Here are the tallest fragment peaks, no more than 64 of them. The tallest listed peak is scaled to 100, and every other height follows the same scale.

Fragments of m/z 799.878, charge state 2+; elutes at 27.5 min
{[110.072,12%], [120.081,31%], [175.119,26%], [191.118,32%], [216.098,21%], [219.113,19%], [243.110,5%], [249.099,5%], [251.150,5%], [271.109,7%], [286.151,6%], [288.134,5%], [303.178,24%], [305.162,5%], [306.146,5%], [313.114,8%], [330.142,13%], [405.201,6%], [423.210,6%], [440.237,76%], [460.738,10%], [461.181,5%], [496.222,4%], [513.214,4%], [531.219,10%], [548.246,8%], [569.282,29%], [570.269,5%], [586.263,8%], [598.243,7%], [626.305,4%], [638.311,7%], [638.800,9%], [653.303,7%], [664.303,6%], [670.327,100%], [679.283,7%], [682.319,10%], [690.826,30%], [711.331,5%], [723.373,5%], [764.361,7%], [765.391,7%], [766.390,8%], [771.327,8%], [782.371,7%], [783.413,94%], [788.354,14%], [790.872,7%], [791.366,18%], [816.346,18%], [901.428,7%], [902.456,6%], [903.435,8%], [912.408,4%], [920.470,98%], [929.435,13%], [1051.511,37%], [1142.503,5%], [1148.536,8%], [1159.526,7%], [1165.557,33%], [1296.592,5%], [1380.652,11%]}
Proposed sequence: AFSQNMHLTEHQR
How sure: very high
Elemental formula: C67H103N23O21S
Calculated monoisotopic mass: 1597.7420 Da
Intensity explained: 89%
Species: Homo sapiens
Neutral mass: 1597.741 Da
Order not shown by the fragments: none
Peak assignments:
{[110.072,12%] "H immonium", [120.081,31%] "F immonium", [175.119,26%] "y1", [191.118,32%] "a2", [216.098,21%] "int SQ", [219.113,19%] "b2", [243.110,5%] "int QN", [249.099,5%] "?", [251.150,5%] "int HL", [271.109,7%] "?", [286.151,6%] "y2-NH3", [288.134,5%] "b3-H2O", [303.178,24%] "y2", [305.162,5%] "?", [306.146,5%] "b3", [313.114,8%] "?", [330.142,13%] "int SQN", [405.201,6%] "?", [423.210,6%] "y3-NH3", [440.237,76%] "y3", [460.738,10%] "y7²⁺", [461.181,5%] "int SQNM", [496.222,4%] "?", [513.214,4%] "?", [531.219,10%] "b5-NH3", [548.246,8%] "b5", [569.282,29%] "y4", [570.269,5%] "?", [586.263,8%] "?", [598.243,7%] "?", [626.305,4%] "?", [638.311,7%] "y10-H2O²⁺", [638.800,9%] "y10-NH3²⁺", [653.303,7%] "y5-NH3", [664.303,6%] "?", [670.327,100%] "y5", [679.283,7%] "b6", [682.319,10%] "y11-NH3²⁺", [690.826,30%] "y11²⁺", [711.331,5%] "?", [723.373,5%] "?", [764.361,7%] "y12²⁺", [765.391,7%] "?", [766.390,8%] "y6-NH3", [771.327,8%] "?", [782.371,7%] "?", [783.413,94%] "y6", [788.354,14%] "a7", [790.872,7%] "p-H2O²⁺", [791.366,18%] "p-NH3²⁺", [816.346,18%] "b7", [901.428,7%] "?", [902.456,6%] "y7-H2O", [903.435,8%] "?", [912.408,4%] "b8-NH3", [920.470,98%] "y7", [929.435,13%] "b8", [1051.511,37%] "y8", [1142.503,5%] "b10-NH3", [1148.536,8%] "y9-NH3", [1159.526,7%] "b10", [1165.557,33%] "y9", [1296.592,5%] "b11", [1380.652,11%] "y11"}

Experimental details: The sample under study is from Homo sapiens. Digested with trypsin. Fragmentation = HCD.